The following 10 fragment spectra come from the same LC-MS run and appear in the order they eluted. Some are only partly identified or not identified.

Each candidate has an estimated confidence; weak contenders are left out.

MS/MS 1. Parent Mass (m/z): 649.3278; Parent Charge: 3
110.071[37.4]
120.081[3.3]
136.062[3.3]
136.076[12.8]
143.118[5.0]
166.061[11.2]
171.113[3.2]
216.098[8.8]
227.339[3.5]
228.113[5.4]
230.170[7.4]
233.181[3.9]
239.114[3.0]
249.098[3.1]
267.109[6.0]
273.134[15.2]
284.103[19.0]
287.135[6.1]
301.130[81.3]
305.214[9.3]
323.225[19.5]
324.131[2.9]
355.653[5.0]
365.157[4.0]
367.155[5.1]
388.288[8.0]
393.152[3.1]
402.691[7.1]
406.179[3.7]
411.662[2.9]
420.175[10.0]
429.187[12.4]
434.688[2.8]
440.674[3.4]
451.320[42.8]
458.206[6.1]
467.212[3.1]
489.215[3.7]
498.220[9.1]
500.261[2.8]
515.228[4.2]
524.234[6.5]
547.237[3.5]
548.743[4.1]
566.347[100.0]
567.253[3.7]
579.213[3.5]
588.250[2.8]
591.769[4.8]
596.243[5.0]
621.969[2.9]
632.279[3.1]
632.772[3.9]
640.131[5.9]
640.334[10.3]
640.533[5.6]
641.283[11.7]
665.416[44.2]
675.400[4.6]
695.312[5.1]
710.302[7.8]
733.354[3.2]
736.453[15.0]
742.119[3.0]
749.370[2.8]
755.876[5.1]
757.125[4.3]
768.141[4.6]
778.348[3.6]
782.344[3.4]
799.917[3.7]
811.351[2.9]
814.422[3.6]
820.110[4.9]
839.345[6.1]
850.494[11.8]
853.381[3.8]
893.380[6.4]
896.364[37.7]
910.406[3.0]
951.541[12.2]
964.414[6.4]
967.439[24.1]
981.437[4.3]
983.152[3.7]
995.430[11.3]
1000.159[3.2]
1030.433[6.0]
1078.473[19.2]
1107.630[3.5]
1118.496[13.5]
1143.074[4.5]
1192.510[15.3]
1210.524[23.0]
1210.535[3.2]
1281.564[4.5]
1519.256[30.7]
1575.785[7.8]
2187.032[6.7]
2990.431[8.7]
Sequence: YHQSGHEGVTNAVDK[+304.2071]
Conf.: 99%
Modifications: a TMTpro tag on K15 | Calculated mass: 1944.9614 Da | Mass error: +0.1 ppm | From protein: CD151 antigen (Cd151, Q9QZA6)
Fragment matches: imm. H = 110.071 | imm. Y = 136.076 | int. AV-CO = 143.118 | int. AV = 171.113 | int. QS = 216.098 | int. HE-CO = 239.114 | int. HE-H2O = 249.098 | int. HE = 267.109 | a2 = 273.134 | int. TNA = 287.135 | b2 = 301.130 | intact tag = 305.214 | int. GHE = 324.131 | b6++ = 355.653 | b7-NH3++ = 411.662 | b7++ = 420.175 | b3 = 429.187 | y1 = 451.320 | b9-H2O++ = 489.215 | b9++ = 498.220 | b10++ = 548.743 | y2 = 566.347 | b12-H2O++ = 632.279 | b12-NH3++ = 632.772 | b12++ = 641.283 | y3 = 665.416 | b6 = 710.302 | y4 = 736.453 | a7 = 811.351 | y13-H2O++ = 814.422 | b7 = 839.345 | y5 = 850.494 | b8 = 896.364 | y6 = 951.541 | a9 = 967.439 | b9 = 995.430 | b10-H2O = 1078.473 | y8 = 1107.630 | b11-H2O = 1192.510 | b11 = 1210.524 | b12 = 1281.564

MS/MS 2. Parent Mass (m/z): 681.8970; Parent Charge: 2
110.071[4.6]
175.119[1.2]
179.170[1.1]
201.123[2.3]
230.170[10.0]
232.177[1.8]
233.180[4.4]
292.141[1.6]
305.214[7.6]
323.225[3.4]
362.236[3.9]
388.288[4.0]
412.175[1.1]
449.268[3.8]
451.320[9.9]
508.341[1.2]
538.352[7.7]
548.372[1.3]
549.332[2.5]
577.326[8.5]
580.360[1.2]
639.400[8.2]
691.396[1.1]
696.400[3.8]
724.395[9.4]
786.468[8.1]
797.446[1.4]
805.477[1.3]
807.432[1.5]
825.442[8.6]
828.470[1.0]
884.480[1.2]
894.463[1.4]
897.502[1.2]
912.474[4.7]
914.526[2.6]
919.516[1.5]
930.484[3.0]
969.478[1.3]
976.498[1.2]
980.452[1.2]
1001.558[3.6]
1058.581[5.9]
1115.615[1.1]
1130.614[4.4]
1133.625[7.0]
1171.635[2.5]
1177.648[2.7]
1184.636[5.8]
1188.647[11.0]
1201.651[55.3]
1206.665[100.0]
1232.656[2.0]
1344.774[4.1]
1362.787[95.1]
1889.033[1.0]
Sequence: [+304.2071]-GSQFTSK[+304.2071]
Conf.: 99%
Modifications: a TMTpro tag on the N-terminus and a TMTpro tag on K7 | Calculated mass: 1361.7800 Da | Mass error: -0.4 ppm
Fragment matches: intact tag = 305.214 | b1 = 362.236 | b2 = 449.268 | y1 = 451.320 | y2 = 538.352 | a3 = 549.332 | b3 = 577.326 | y3 = 639.400 | a4 = 696.400 | b4 = 724.395 | y4 = 786.468 | a5 = 797.446 | b5-H2O = 807.432 | b5 = 825.442 | a6 = 884.480 | b6-H2O = 894.463 | y5-NH3 = 897.502 | b6 = 912.474 | y5 = 914.526 | y6 = 1001.558 | precursor = 1362.787

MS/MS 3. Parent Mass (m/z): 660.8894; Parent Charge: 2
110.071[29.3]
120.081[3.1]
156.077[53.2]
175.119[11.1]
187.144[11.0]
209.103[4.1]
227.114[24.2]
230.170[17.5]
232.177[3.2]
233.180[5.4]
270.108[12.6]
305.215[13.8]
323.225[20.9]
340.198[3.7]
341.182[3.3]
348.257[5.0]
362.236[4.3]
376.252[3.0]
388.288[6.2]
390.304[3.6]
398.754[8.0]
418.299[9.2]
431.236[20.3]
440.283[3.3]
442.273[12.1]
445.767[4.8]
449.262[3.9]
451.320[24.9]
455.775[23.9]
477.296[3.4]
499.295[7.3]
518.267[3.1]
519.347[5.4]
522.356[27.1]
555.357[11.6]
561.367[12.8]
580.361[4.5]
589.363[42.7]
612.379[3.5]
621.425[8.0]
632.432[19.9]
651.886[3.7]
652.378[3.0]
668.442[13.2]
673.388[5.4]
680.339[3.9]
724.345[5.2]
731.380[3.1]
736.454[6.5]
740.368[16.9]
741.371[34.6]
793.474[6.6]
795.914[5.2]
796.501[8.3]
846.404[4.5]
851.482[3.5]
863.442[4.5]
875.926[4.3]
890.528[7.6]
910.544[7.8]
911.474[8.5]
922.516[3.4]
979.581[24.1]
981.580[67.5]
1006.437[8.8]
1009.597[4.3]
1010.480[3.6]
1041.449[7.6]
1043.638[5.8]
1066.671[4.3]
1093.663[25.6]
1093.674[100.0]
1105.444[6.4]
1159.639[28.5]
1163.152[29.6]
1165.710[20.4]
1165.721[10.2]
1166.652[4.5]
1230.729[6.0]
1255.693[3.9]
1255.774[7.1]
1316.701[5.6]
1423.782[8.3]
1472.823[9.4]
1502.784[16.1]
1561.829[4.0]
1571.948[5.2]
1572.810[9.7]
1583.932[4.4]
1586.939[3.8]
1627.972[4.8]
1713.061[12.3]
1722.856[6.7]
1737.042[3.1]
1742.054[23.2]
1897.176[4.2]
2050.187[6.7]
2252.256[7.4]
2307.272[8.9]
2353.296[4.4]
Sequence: [+304.2071]-HIIQNALAH
Conf.: 99%
Modifications: a TMTpro tag on the N-terminus | Calculated mass: 1319.7635 Da | Mass error: +0.6 ppm | From protein: Calmodulin-regulated spectrin-associated protein 2 (Camsap2, D4AEC2)
Fragment matches: imm. H = 110.071 | y1 = 156.077 | y2-H2O = 209.103 | y2 = 227.114 | intact tag = 305.215 | y3 = 340.198 | b4++ = 398.754 | b1 = 442.273 | b5++ = 455.775 | b2 = 555.357 | precursor-H2O++ = 651.886 | precursor-NH3++ = 652.378 | b3 = 668.442 | b4 = 796.501 | b5 = 910.544 | b6 = 981.580 | b8 = 1165.710

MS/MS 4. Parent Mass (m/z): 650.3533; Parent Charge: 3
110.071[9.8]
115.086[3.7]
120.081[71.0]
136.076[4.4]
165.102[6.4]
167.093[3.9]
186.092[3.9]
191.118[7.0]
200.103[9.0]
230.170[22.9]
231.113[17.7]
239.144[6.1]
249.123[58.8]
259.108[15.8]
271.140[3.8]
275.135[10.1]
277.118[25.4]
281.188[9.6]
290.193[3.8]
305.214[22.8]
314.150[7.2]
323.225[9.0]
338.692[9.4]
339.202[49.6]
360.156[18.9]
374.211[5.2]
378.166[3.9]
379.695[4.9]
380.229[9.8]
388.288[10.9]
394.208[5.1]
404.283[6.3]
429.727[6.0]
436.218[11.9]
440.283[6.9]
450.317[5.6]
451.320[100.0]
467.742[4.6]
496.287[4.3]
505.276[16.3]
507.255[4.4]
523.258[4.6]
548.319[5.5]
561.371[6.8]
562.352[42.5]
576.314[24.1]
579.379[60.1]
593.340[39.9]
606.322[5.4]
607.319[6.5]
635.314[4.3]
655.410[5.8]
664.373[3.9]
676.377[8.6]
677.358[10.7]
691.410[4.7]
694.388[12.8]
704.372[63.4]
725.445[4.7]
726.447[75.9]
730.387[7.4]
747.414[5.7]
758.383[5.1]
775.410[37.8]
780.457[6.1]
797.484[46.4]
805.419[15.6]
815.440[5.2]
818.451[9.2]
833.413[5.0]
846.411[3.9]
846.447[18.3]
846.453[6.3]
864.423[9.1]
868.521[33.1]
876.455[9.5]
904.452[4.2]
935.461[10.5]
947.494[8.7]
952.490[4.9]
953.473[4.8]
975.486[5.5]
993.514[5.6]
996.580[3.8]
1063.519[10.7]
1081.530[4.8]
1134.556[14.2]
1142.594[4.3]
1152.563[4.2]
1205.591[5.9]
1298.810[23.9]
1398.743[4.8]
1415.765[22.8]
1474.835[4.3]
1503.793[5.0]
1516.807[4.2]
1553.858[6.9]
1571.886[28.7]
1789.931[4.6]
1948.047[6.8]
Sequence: [+304.2071]-EFTPCAQAAFQK[+304.2071]
Conf.: 99%
Modifications: a TMTpro tag on the N-terminus and a TMTpro tag on K12 | Calculated mass: 1948.0374 Da | Mass error: +0.4 ppm
Fragment matches: imm. F = 120.081 | int. AQA = 271.140 | y2++ = 290.193 | intact tag = 305.214 | y1 = 451.320 | y2-H2O = 561.371 | y2-NH3 = 562.352 | y2 = 579.379 | y3 = 726.447 | y4-NH3 = 780.457 | y4 = 797.484 | b5-H2O = 864.423 | y5 = 868.521 | b6-H2O = 935.461 | b6 = 953.473 | y6 = 996.580 | b7-H2O = 1063.519 | b7 = 1081.530 | b8-H2O = 1134.556 | b8 = 1152.563 | b9-H2O = 1205.591

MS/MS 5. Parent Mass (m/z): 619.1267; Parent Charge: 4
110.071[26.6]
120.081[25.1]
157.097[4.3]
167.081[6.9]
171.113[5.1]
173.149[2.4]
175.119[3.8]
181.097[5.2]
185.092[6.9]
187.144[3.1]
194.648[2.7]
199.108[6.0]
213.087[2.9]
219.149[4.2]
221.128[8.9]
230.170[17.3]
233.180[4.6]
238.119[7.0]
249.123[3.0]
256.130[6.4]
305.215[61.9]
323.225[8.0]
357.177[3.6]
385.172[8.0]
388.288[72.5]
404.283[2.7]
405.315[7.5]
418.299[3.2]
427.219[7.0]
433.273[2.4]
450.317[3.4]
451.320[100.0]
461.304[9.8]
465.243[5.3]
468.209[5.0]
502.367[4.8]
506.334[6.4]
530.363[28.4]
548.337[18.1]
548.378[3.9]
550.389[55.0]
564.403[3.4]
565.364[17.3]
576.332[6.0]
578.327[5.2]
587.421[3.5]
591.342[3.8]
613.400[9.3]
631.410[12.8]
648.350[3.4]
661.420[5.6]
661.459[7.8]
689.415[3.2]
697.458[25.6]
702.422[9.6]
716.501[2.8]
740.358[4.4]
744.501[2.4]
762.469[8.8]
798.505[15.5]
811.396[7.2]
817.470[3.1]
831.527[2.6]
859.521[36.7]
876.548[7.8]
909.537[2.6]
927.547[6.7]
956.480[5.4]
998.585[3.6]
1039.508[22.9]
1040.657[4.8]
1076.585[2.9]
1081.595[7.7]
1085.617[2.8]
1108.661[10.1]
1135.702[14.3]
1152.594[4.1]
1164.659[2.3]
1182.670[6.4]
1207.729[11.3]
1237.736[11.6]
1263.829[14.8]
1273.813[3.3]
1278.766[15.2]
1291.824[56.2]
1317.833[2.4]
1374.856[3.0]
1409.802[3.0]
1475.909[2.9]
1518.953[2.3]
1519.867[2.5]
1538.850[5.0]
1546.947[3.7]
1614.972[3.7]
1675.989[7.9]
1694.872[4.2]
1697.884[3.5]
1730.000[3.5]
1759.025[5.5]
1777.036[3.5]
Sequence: K[+304.2071]PTLDK[+304.2071]PSAETFVK[+304.2071]
Conf.: 95%
Modifications: a TMTpro tag on K1, a TMTpro tag on K6 and a TMTpro tag on K14 | Calculated mass: 2472.4773 Da | Mass error: +0.1 ppm | From protein: Very-long-chain 3-oxoacyl-CoA reductase (Hsd17b12, Q6P7R8)
Fragment matches: imm. F = 120.081 | int. PS-CO = 157.097 | int. PS-H2O = 167.081 | int. PT-CO = 171.113 | int. PT-H2O = 181.097 | int. PS = 185.092 | int. PT = 199.108 | int. TF-CO = 221.128 | int. PSA-H2O = 238.119 | int. TF = 249.123 | int. PSA = 256.130 | intact tag = 305.215 | int. PSAE = 385.172 | a1 = 405.315 | int. PTLD = 427.219 | y1 = 451.320 | a2 = 502.367 | b2 = 530.363 | int. DK[+304.2071] = 548.337 | y2 = 550.389 | b3-H2O = 613.400 | b3 = 631.410 | int. LDK[+304.2071] = 661.420 | y3 = 697.458 | a4 = 716.501 | b4 = 744.501 | int. TLDK[+304.2071] = 762.469 | y4 = 798.505 | a5 = 831.527 | b5 = 859.521 | y5-H2O = 909.537 | y5 = 927.547 | y6 = 998.585 | y7 = 1085.617 | y8-H2O = 1164.659 | y8 = 1182.670 | a6 = 1263.829 | b6-H2O = 1273.813 | b6 = 1291.824 | b8 = 1475.909 | a9 = 1518.953 | b9 = 1546.947 | y9 = 1614.972 | b10 = 1675.989 | y10 = 1730.000 | b11-H2O = 1759.025 | b11 = 1777.036

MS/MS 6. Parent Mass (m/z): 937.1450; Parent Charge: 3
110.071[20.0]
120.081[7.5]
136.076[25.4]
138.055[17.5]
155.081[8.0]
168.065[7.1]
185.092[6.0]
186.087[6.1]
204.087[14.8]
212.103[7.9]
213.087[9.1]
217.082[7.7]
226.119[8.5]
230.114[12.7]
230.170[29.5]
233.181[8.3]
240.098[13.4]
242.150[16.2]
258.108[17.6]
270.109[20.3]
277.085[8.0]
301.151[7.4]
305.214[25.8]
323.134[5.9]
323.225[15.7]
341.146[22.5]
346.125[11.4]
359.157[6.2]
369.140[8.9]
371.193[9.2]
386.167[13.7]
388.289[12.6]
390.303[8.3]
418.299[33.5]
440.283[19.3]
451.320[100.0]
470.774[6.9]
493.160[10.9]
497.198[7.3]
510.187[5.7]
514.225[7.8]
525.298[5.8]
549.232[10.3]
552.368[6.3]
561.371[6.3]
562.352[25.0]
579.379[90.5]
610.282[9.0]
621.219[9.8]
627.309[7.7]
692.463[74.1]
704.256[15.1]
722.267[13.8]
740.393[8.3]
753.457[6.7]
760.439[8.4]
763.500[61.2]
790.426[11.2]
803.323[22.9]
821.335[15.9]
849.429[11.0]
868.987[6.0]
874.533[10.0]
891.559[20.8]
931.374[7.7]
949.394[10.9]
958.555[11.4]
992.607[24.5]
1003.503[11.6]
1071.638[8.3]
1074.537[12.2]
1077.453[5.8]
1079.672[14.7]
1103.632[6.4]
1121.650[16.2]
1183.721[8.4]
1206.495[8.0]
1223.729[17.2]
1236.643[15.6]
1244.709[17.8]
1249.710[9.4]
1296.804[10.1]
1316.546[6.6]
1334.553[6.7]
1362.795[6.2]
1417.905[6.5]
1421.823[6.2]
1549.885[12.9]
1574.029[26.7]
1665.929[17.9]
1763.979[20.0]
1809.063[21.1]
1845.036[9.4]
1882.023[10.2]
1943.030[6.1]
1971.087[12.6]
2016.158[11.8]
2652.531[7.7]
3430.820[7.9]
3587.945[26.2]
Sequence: SEEM[+15.9949]QTVQQEQILQETQALQK[+304.2071]
Conf.: 99%
Modifications: oxidation on M4 and a TMTpro tag on K21 | Calculated mass: 2808.4136 Da | Mass error: -0.2 ppm | From protein: Plectin (Plec, P30427)
Fragment matches: int. QT-H2O = 212.103 | b2 = 217.082 | int. QT = 230.114 | int. QE-H2O = 240.098 | int. QI = 242.150 | int. QE = 258.108 | int. EM[+15.9949] = 277.085 | int. TQA = 301.151 | intact tag = 305.214 | int. QET-H2O = 341.146 | b3 = 346.125 | int. QET = 359.157 | int. EQI = 371.193 | int. QQE = 386.167 | y1 = 451.320 | b4 = 493.160 | int. QQEQ = 514.225 | y2-H2O = 561.371 | y2-NH3 = 562.352 | y2 = 579.379 | b5 = 621.219 | y3 = 692.463 | b6-H2O = 704.256 | b6 = 722.267 | y4 = 763.500 | b7-H2O = 803.323 | b7 = 821.335 | y5-NH3 = 874.533 | y5 = 891.559 | b8 = 949.394 | y6 = 992.607 | b9 = 1077.453 | y7-H2O = 1103.632 | y7 = 1121.650 | b10 = 1206.495 | y8 = 1249.710 | b11-H2O = 1316.546 | b11 = 1334.553 | y9 = 1362.795 | y14-H2O = 1971.087

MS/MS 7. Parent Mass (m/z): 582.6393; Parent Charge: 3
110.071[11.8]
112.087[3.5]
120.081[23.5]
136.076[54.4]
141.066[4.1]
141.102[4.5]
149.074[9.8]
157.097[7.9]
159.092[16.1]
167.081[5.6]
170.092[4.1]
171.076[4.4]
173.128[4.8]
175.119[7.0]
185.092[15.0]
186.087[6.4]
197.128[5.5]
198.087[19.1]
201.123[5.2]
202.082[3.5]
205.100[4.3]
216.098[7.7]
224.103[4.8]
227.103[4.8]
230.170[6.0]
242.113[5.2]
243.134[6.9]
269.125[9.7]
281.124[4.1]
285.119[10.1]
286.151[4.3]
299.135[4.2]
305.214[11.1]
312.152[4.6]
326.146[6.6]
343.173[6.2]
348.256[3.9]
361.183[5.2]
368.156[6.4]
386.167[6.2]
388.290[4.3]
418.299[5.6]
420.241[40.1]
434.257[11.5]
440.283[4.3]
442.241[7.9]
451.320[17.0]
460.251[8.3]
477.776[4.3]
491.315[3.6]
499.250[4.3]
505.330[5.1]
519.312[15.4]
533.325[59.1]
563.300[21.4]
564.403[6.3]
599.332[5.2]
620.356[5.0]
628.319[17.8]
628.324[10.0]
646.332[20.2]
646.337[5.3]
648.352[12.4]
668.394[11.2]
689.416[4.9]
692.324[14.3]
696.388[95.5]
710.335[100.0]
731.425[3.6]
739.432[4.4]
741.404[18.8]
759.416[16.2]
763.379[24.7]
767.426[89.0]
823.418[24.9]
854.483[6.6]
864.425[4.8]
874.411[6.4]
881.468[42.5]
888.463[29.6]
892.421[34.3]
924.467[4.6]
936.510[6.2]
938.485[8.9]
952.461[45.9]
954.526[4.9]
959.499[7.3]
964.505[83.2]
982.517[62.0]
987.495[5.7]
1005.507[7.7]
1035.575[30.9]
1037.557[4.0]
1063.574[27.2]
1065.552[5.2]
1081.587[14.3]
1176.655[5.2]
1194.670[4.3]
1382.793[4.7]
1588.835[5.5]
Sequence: no peptide assigned

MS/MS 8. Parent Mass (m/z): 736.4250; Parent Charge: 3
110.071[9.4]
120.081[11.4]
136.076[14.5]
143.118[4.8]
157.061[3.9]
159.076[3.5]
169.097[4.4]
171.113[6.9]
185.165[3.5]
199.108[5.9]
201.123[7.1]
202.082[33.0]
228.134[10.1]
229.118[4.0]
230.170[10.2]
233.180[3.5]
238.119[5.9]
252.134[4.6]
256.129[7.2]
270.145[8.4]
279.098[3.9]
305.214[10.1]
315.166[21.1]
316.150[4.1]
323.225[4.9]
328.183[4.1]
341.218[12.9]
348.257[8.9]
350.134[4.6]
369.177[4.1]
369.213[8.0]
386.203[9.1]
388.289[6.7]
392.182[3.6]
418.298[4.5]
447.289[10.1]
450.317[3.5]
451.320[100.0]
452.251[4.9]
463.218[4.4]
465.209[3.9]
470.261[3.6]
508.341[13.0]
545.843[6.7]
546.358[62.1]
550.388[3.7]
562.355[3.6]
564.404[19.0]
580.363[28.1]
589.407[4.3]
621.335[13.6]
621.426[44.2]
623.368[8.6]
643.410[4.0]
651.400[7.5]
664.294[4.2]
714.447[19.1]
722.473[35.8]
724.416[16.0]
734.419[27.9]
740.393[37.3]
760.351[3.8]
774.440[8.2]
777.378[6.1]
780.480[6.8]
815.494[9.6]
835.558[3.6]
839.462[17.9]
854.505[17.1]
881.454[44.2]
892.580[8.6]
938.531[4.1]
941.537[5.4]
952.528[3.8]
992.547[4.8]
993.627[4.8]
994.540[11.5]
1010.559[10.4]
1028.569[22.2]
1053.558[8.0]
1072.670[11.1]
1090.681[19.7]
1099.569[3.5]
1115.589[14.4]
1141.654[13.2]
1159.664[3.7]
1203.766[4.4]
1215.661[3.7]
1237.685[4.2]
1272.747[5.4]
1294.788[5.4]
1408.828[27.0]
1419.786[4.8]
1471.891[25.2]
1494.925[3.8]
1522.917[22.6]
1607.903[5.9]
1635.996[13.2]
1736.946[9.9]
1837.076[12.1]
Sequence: SNLAYDIVQLPTGLTGIK[+304.2071]
Conf.: 99%
Modifications: a TMTpro tag on K18 | Calculated mass: 2206.2534 Da | Mass error: -0.1 ppm | From protein: Heat shock 70 kDa protein 4 (Hspa4, O88600)
Fragment matches: imm. Y = 136.076 | b2 = 202.082 | int. PTG-H2O = 238.119 | int. PTG = 256.129 | intact tag = 305.214 | b3 = 315.166 | int. IVQ = 341.218 | int. AYD = 350.134 | b4-NH3 = 369.177 | int. LPTG = 369.213 | b4 = 386.203 | int. YDI = 392.182 | y1 = 451.320 | int. LAYD = 463.218 | int. PTGLT = 470.261 | y8++ = 545.843 | y2 = 564.404 | y3 = 621.426 | b6 = 664.294 | y4 = 722.473 | b7-NH3 = 760.351 | b7 = 777.378 | y5 = 835.558 | y6 = 892.580 | y7 = 993.627 | y8-H2O = 1072.670 | y8 = 1090.681 | b10-H2O = 1099.569 | y9 = 1203.766

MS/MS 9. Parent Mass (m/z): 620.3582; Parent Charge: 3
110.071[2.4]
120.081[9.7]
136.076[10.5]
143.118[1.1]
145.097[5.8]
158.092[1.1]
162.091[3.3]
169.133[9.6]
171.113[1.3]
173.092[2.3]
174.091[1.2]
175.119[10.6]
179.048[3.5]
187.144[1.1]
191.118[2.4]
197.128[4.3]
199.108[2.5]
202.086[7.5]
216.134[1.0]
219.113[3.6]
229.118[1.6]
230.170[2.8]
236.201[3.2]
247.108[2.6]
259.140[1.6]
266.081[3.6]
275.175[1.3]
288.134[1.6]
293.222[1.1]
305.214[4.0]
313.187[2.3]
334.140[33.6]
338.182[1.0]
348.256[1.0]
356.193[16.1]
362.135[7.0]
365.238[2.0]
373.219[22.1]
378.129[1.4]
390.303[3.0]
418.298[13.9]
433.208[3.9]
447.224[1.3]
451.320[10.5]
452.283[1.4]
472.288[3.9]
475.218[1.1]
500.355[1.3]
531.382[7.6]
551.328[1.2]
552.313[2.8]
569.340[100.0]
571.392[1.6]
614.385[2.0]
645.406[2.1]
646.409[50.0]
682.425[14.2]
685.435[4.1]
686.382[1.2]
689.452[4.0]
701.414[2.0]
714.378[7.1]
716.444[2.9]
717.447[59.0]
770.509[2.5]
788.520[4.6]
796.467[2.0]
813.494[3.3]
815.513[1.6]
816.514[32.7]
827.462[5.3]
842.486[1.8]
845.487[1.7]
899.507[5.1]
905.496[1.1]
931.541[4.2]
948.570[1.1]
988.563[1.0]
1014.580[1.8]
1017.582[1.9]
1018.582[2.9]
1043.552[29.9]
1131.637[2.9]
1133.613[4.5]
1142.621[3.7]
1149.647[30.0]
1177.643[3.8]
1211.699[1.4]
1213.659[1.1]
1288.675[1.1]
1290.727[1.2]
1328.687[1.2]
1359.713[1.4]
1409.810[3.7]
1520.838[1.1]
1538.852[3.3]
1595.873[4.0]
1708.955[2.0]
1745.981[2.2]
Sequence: [+304.2071]-LLDAVDT[-18.0106]YIPVPTR
Conf.: 90%
Modifications: a TMTpro tag on the N-terminus and dehydration on T7 | Calculated mass: 1858.0525 Da | Mass error: +0.2 ppm
Fragment matches: imm. Y = 136.076 | int. AV-CO = 143.118 | y1-NH3 = 158.092 | int. PV-CO = 169.133 | int. AV = 171.113 | y1 = 175.119 | int. PV = 197.128 | int. PT = 199.108 | int. T[-18.0106]Y-CO = 219.113 | int. LD = 229.118 | int. T[-18.0106]Y = 247.108 | y2-NH3 = 259.140 | intact tag = 305.214 | y3-NH3 = 356.193 | int. DT[-18.0106]Y = 362.135 | y3 = 373.219 | a1 = 390.303 | b1 = 418.298 | y4 = 472.288 | int. DT[-18.0106]YI = 475.218 | b2 = 531.382 | y5-H2O = 551.328 | y5-NH3 = 552.313 | y5 = 569.340 | b3 = 646.409 | y6 = 682.425 | a4 = 689.452 | b4 = 717.447 | a5 = 788.520 | b5 = 816.514 | y7 = 845.487 | b6 = 931.541 | b7 = 1014.580 | y9 = 1043.552 | y10 = 1142.621 | a8 = 1149.647 | b8 = 1177.643 | y11 = 1213.659 | b9 = 1290.727 | y12 = 1328.687

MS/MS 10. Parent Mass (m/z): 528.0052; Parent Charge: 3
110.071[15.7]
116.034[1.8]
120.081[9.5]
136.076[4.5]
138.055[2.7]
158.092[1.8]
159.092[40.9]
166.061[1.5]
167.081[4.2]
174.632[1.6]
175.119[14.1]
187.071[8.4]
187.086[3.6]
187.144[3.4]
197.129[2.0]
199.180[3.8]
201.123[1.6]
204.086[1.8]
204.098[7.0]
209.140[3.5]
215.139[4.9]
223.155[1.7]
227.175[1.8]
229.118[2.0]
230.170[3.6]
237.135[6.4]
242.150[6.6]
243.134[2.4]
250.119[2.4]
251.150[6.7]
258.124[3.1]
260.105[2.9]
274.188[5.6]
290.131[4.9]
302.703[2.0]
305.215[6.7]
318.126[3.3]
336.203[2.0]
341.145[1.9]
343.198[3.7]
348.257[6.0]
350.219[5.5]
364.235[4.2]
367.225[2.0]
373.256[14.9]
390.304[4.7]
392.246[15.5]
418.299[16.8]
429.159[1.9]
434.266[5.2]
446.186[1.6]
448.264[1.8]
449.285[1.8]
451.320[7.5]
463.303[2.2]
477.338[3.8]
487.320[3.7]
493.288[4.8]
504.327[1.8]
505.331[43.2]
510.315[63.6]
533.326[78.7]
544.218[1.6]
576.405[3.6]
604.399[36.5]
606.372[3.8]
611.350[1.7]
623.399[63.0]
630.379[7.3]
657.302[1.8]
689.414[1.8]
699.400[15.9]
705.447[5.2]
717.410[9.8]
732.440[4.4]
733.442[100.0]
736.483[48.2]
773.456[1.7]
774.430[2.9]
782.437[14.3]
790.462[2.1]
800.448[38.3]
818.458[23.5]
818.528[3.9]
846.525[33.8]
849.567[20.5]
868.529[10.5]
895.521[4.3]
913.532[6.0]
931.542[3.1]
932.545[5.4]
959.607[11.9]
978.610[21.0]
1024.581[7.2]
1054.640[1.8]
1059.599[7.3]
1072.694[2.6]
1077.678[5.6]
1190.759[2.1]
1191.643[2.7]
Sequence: [+304.2071]-SLVEIILHVVR
Conf.: 99%
Modifications: a TMTpro tag on the N-terminus | Calculated mass: 1580.9939 Da | Mass error: -0.1 ppm | From protein: 26S proteasome non-ATPase regulatory subunit 13 (Psmd13, B0BN93)
Fragment matches: imm. H = 110.071 | y1-NH3 = 158.092 | y1 = 175.119 | int. II-CO = 199.180 | int. VE-CO = 201.123 | int. HV-CO = 209.140 | int. EI-CO = 215.139 | int. LH-CO = 223.155 | int. II = 227.175 | int. VE = 229.118 | int. HV = 237.135 | int. EI = 243.134 | int. LH = 251.150 | y2 = 274.188 | intact tag = 305.215 | int. HVV = 336.203 | int. LHV = 350.219 | int. ILH = 364.235 | y3 = 373.256 | b1 = 392.246 | int. LHVV = 449.285 | int. ILHV = 463.303 | a2 = 477.338 | b2-H2O = 487.320 | y4-NH3 = 493.288 | b2 = 505.331 | y4 = 510.315 | a3 = 576.405 | b3 = 604.399 | y5-NH3 = 606.372 | y5 = 623.399 | a4 = 705.447 | b4 = 733.442 | y6 = 736.483 | a5 = 818.528 | b5 = 846.525 | y7 = 849.567 | b6 = 959.607 | y8 = 978.610 | b7 = 1072.694 | y9 = 1077.678 | y10 = 1190.759

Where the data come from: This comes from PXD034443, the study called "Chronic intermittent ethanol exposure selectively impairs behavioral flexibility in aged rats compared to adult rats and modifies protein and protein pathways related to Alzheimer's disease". Sampled organism(s): Rattus norvegicus. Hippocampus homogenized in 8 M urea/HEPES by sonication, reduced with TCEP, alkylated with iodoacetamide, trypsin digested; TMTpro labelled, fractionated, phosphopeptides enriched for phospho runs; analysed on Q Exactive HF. Experimental condition: material: hippocampus; time: young adult (8 weeks old at start); tmt mix: ethanol gavage and water gavage rats; fraction: 8. Cleavage enzyme: trypsin. The instrument was Q Exactive HF.